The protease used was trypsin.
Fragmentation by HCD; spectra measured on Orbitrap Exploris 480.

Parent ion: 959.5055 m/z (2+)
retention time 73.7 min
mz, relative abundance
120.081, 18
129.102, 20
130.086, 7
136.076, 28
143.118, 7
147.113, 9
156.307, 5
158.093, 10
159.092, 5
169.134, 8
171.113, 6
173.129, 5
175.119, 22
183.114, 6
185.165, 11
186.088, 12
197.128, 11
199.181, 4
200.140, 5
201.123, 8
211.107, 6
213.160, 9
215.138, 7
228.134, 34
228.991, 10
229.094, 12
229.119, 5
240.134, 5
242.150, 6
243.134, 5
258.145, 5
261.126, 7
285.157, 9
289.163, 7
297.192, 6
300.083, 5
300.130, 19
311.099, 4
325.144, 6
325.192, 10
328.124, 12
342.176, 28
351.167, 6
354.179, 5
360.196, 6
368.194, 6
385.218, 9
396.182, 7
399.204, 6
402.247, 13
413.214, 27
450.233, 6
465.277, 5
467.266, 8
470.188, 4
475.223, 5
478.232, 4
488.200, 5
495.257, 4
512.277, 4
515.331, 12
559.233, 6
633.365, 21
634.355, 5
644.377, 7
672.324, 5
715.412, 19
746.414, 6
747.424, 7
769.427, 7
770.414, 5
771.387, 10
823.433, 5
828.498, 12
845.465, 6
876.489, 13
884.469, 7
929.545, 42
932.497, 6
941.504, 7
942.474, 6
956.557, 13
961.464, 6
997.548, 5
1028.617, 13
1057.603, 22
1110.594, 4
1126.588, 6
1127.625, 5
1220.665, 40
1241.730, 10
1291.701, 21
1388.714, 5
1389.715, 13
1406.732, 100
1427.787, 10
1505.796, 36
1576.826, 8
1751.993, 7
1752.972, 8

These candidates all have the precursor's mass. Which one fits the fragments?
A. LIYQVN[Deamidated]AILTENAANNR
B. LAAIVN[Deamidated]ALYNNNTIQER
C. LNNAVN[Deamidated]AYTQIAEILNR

C (LNNAVN[Deamidated]AYTQIAEILNR). Matched b and y ions by option: 2 for A, 1 for B and 18 for C.

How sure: 99%
Peak annotations: 1406.732: y12, 1220.665: y10, 1505.796: y13, 228.134: b2, 136.076: imm. Y, 342.176: b3, 413.214: b4, 1057.603: y9, 175.119: y1, 1291.701: y11, 300.130: int NNA, 715.412: y6, 402.247: y3, 1389.715: y12-NH3, 956.557: y8, 515.331: y4, 229.094: int NN, 828.498: y7, 186.088: int NA, 158.093: y1-NH3, 285.157: int NAV, 385.218: y3-NH3, 1576.826: y14, 143.118: int AV-CO, 289.163: y2, 644.377: y5, 215.138: int EI-CO, 211.107: b2-NH3, 242.150: int QI, 171.113: int AV, 200.140: a2, 1388.714: y12-H2O, 243.134: int EI, 512.277: b5, 495.257: b5-NH3